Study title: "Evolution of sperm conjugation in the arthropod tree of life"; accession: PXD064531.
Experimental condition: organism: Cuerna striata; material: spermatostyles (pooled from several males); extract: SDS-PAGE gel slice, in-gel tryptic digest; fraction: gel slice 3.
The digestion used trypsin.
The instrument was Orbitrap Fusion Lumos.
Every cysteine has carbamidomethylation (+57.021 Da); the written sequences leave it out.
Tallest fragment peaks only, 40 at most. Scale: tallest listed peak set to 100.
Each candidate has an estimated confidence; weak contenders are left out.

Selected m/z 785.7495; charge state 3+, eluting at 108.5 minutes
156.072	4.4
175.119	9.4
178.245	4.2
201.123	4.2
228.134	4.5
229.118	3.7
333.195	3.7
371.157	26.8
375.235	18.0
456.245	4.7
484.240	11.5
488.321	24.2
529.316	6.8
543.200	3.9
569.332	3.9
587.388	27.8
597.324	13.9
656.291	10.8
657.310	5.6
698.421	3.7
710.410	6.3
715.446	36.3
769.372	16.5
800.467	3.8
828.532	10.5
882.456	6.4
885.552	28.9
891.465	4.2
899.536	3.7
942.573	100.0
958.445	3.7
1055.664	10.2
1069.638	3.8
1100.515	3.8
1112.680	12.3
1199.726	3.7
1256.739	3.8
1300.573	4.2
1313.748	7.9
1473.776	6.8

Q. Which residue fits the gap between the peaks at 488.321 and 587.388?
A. Measured gap 99.067 versus residue mass 99.068: a match to valine (V).

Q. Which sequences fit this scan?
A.
1. GDPTGDIILCGGSGLGGLQVISIR (0.99)

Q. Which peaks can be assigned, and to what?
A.
y(1): 175.12
internal IS: 201.12
internal QV: 228.13
internal DI: 229.12
b(4): 371.16
y(3): 375.24
internal PTGDI: 484.24
y(4): 488.32
b(6): 543.20
y(5): 587.39
internal PTGDII: 597.32
b(7): 656.29
y(6)-NH3: 698.42
y(6): 715.45
b(8): 769.37
y(7): 828.53
b(9): 882.46
y(8): 885.55
y(9): 942.57
y(10): 1055.66
y(11): 1112.68
y(13): 1256.74
b(14): 1300.57
y(14): 1313.75
y(15): 1473.78

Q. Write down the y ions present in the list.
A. y1, y3, y4, y5, y6, y7, y8, y9, y10, y11, y13, y14 and y15.